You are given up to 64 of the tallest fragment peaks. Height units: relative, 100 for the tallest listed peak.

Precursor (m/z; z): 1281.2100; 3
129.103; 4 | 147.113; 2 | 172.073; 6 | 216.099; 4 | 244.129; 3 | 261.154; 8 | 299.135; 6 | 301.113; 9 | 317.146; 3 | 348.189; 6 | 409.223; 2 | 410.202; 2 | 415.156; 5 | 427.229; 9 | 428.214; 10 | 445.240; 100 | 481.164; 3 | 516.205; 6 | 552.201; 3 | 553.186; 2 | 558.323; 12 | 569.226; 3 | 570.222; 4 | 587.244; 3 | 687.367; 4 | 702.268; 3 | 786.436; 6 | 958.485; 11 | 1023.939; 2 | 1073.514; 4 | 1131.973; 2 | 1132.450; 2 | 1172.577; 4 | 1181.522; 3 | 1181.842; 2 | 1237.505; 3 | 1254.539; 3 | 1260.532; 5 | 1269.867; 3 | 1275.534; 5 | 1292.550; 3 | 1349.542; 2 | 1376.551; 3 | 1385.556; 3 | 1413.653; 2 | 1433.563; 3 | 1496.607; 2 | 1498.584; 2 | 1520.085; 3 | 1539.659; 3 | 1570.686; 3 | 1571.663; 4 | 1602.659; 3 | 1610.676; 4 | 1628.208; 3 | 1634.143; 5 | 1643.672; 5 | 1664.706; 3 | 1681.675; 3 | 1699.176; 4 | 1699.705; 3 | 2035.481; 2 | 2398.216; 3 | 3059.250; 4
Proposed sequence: NGENTAN[+0.9840]GEENGAHTIANNHTDM[+15.9949]MEVDGDVEIPSNK [about even, 50%]; else NGENTAN[+0.9840]GEENGAHTIANNHTDMM[+15.9949]EVDGDVEIPSNK [about even, 45%]
The doubt is over which residue is modified.
Species: Mus musculus; Observed mass: 3840.608 Da
Fragment matches for the first candidate: 147.113 (y1) | 261.154 (y2) | 348.189 (y3) | 445.240 (y4) | 558.323 (y5) | 687.367 (y6) | 786.436 (y7) | 958.485 (y9) | 1073.514 (y10) | 1172.577 (y11) | 1570.686 (y29++) | 1628.208 (y30++) | 172.073 (b2) | 301.113 (b3) | 415.156 (b4) | 516.205 (b5) | 587.244 (b6) | 702.268 (b7) | 1610.676 (b16) | 1681.675 (b17) | 1023.939 (b20++) | 1131.973 (b22++) | 1699.176 (b32++) | 129.103 (y1-H2O) | 244.129 (y2-NH3) | 427.229 (y4-H2O) | 428.214 (y4-NH3) | 569.226 (b6-H2O) | 570.222 (b6-NH3) | 1664.706 (b17-NH3) | 1376.551 (b26-NH3++) | 1433.563 (b27-H2O++) | 1520.085 (b29-NH3++) | 1634.143 (b31-NH3++) | 1275.534 (parent-NH3+++) | 216.099 (internal-NT) | 299.135 (internal-PSN)

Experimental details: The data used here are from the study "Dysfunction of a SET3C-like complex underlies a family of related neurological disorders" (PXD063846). The sample was sourced from Mus musculus. Experimental condition: strain: Flp-In T-REx 293; material: cells; genotype: TBLR1 knockout; treatment: bait: wild-type TBLR1-mCherry. Enzyme used for proteolysis: trypsin. Fragmentation type: HCD.